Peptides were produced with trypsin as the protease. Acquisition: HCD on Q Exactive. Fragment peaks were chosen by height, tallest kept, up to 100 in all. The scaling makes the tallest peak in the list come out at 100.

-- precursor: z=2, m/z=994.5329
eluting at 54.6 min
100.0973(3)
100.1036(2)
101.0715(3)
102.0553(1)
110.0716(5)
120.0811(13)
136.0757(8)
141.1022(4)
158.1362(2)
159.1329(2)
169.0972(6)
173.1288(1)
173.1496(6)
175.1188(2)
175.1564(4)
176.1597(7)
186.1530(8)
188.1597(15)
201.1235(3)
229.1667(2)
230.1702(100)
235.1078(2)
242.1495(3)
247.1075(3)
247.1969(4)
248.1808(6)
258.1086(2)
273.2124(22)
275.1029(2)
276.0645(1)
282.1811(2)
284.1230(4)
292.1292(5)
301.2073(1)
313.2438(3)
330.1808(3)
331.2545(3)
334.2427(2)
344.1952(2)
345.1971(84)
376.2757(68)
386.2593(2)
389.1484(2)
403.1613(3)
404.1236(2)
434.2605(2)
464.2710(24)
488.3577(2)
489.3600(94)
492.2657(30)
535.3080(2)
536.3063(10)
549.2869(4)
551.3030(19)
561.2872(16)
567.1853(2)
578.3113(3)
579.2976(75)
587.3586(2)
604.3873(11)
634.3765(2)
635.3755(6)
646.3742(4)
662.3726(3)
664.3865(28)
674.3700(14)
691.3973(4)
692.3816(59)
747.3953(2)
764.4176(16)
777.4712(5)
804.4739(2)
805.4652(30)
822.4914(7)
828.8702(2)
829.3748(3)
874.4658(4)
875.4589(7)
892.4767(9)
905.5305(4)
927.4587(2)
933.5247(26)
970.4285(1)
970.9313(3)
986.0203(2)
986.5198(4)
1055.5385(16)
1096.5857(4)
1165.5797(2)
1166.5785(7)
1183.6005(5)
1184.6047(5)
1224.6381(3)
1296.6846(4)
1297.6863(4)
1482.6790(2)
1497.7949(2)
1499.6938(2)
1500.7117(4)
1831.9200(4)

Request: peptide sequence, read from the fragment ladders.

Neutral precursor mass: 1987.051 Da, from m/z 994.5329 at charge 2+.

Reading from the C-terminal end, the y series starts at water plus a proton (19.018):
y1 376.2757: +357.2579 = K(+229.16)
y2 489.3600: +113.0843 = L/I
y3 604.3873: +115.0273 = D
y4 764.4176: +160.0303 = C(+57.02)
y5 892.4767: +128.0591 = Q
y6 1055.5385: +163.0618 = Y
y7 1183.6005: +128.0620 = Q
y8 1296.6846: +113.0841 = L/I
End of the y ladder to MH+: 691.37 = a gap (residues unknown)

b ions, from the N-terminus, starting at a proton (1.007):
b1 345.1971: +344.1898 = perhaps D, after taking off the terminal +229.16
b2 492.2657: +147.0686 = F
b3 579.2976: +87.0319 = S
b4 692.3816: +113.0840 = L/I
b5 805.4652: +113.0836 = L/I
b6 933.5247: +128.0595 = Q
b7 1096.5857: +163.0610 = Y
b8 1224.6381: +128.0524 = Q
b10 1499.6938: +275.0557 = a gap (could be C(+57.02) + D, in either order)
Difference between MH+ less water and the last b ion: 470.35 = a gap (could be K(+229.16) + L/I, in either order)

These steps get as far as [344.1898]FSLLQYQC[Carbamidomethyl]DLK[TMT6plex], leaving the gaps open. L is written for L/I.

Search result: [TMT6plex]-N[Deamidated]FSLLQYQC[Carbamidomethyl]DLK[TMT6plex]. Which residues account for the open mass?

- [TMT6plex]-N[Deamidated]: calculated 344.190, observed 344.1898
Whole peptide: calculated 1987.049 Da, measured 1987.051.

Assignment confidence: 0.99
Peak assignments: 376.2757 (y1), 489.3600 (y2), 604.3873 (y3), 764.4176 (y4), 892.4767 (y5), 1055.5385 (y6), 1183.6005 (y7), 1296.6846 (y8), 345.1971 (b1), 492.2657 (b2), 579.2976 (b3), 692.3816 (b4), 805.4652 (b5), 933.5247 (b6), 1096.5857 (b7), 1224.6381 (b8), 1499.6938 (b10), 587.3586 (y3-NH3), 747.3953 (y4-NH3), 874.4658 (y5-H2O), 1165.5797 (y7-H2O), 1166.5785 (y7-NH3), 561.2872 (b3-H2O), 674.3700 (b4-H2O), 1482.6790 (b10-NH3), 464.2710 (a2), 551.3030 (a3), 664.3865 (a4), 777.4712 (a5), 905.5305 (a6), 986.0203 (prec-NH3²⁺), 173.1288 (SL-CO internal), 201.1235 (SL internal), 235.1078 (FS internal), 242.1495 (LQ internal), 276.0645 (C[Carbamidomethyl]D internal), 292.1292 (QY internal), 389.1484 (C[Carbamidomethyl]DL internal), 404.1236 (QC[Carbamidomethyl]D internal), 567.1853 (YQC[Carbamidomethyl]D internal), 101.0715 (immonium Q), 120.0811 (immonium F), 136.0757 (immonium Y), 230.1702 (tag ion), 986.5198 (prec-NH3²⁺ 13C), 1184.6047 (y7 13C), 1297.6863 (y8 13C)